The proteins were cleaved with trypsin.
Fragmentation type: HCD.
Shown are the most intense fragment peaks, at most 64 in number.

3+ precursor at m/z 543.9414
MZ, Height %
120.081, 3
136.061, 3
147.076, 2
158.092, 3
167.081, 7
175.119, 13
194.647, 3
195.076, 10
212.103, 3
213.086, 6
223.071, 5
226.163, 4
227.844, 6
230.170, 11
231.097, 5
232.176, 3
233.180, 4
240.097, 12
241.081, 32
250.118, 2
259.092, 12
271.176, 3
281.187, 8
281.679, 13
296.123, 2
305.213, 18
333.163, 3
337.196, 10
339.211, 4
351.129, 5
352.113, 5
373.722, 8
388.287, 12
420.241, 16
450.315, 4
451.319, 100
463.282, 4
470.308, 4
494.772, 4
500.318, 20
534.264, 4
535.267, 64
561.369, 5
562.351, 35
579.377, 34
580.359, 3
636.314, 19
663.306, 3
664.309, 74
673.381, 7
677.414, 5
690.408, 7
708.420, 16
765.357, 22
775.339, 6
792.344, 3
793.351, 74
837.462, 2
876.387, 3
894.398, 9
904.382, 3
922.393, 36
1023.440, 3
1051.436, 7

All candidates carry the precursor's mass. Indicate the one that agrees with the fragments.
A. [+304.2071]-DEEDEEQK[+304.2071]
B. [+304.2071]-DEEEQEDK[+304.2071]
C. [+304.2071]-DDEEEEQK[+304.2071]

Answer: C

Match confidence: confident, 99%
Identified fragments: 451.32 y1, 664.31 b3, 793.35 b4, 535.27 b2, 922.39 b5, 562.35 y2-NH3, 579.38 y2, 241.08 internal EE-H2O, 765.36 a4, 636.31 a3, 305.21 cleaved tag, 420.24 b1, 708.42 y3, 281.68 y2-NH3^2+, 259.09 internal EE, 894.40 a5, 690.41 y3-H2O, 1051.44 b6, 775.34 b4-H2O, 561.37 y2-H2O, 231.10 internal EE-CO, 226.16 y1^2+, 904.38 b5-H2O, 1023.44 a6, 837.46 y4